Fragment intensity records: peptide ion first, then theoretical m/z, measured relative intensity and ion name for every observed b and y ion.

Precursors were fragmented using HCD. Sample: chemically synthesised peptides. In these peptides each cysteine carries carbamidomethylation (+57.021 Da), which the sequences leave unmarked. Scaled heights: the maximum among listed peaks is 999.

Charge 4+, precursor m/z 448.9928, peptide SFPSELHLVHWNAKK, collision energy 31
(147.113, 609) <y1>
(235.108, 450) <b2>
(275.208, 150) <y2>
(323.687, 40) <y5^2>
(346.245, 100) <y3>
(378.217, 30) <y9^3>
(392.217, 270) <y6^2>
(441.751, 90) <y7^2>
(460.288, 230) <y4>
(483.242, 40) <b12^3>
(487.937, 180) <y12^3>
(498.293, 110) <y8^2>
(520.288, 999) <y13^3>
(566.822, 410) <y9^2>
(623.364, 260) <y10^2>
(646.367, 350) <y5>
(687.886, 210) <y11^2>
(731.402, 959) <y12^2>
(783.426, 370) <y6>
(882.494, 230) <y7>
(995.578, 160) <y8>

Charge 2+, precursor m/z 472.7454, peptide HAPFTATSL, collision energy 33
(110.071, 270) <Imm-H>
(132.102, 869) <y1>
(209.103, 949) <b2>
(219.134, 999) <y2>
(277.640, 40) <b5^2>
(306.156, 20) <b3>
(313.158, 10) <b6^2>
(320.182, 50) <y3>
(363.682, 40) <b7^2>
(453.224, 300) <b4>
(554.272, 380) <b5>
(625.309, 380) <b6>
(726.357, 110) <b7>
(813.389, 50) <b8>

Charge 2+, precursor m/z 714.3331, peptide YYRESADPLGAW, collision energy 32
(205.097, 629) <y1>
(276.134, 180) <y2>
(333.156, 30) <y3>
(443.190, 40) <b7^2>
(446.240, 10) <y4>
(483.235, 30) <b3>
(491.717, 100) <b8^2>
(543.293, 90) <y5>
(548.259, 40) <b9^2>
(576.770, 90) <b10^2>
(612.278, 40) <b4>
(699.310, 20) <b5>
(770.347, 60) <b6>
(885.374, 999) <b7>
(982.427, 60) <b8>
(1095.510, 160) <b9>
(1101.532, 20) <y10>
(1152.532, 210) <b10>
(1223.569, 150) <b11>

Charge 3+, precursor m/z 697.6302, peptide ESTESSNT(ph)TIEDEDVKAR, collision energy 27
(175.119, 50) <y1>
(217.082, 130) <b2>
(318.130, 50) <b3>
(359.198, 50) <y6^2>
(374.251, 50) <y3>
(416.712, 80) <y7^2>
(473.319, 80) <y4>
(481.233, 170) <y8^2>
(537.775, 90) <y9^2>
(588.299, 150) <y10^2>
(717.389, 60) <y6>
(735.827, 110) <y12^2>
(779.343, 500) <y13^2>
(822.859, 999) <y14^2>
(832.416, 120) <y7>
(887.381, 180) <y15^2>
(937.904, 220) <y16^2>
(961.458, 270) <y8>
(981.420, 70) <y17^2>
(1074.543, 100) <y9>
(1175.590, 60) <y10>